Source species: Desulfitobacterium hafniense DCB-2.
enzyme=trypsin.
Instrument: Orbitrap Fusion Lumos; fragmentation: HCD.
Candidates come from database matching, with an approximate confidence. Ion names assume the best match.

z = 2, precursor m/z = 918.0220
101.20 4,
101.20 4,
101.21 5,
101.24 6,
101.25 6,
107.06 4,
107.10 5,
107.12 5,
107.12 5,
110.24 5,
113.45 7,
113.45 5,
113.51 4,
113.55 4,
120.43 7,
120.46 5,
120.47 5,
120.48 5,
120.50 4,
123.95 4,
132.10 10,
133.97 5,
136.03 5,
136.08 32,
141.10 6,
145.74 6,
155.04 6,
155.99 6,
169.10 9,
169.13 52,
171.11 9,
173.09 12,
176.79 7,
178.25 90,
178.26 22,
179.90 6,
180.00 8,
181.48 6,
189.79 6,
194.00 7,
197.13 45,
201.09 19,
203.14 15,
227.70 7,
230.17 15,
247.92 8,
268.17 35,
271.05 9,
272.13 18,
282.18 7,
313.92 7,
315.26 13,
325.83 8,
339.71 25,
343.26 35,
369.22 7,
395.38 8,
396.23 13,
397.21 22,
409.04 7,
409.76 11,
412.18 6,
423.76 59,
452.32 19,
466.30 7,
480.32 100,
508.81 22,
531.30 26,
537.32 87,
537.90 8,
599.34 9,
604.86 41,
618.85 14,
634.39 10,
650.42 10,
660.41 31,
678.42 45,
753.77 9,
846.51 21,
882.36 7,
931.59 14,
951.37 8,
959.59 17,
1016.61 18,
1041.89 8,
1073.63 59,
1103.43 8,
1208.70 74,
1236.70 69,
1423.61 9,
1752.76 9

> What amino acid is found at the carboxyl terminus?
L/I, leucine or isoleucine.

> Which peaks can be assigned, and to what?
132.10 y1
136.08 immonium Y
203.14 y2
230.17 intact tag
268.17 int(PVA)
272.13 int(AEA)
282.18 int(PAL)
315.26 a1
343.26 b1
396.23 int(PALGG)
397.21 int(PVAE)
452.32 a2
480.32 b2
508.81 b8++
537.32 b9++
599.34 y6
618.85 b10++
650.42 a4
660.41 b4-H2O
678.42 b4
846.51 b6
931.59 a7
959.59 b7
1016.61 b8
1073.63 b9
1208.70 a10
1236.70 b10

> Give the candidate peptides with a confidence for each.
[+229.1629]-LHPTPALGGYPVAEAL
Est. probability: 0.99
Alternative assignments: n/a

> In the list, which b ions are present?
b1, b2, b4, b6, b7, b8, b9 and b10.

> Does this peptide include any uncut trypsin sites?
There are none.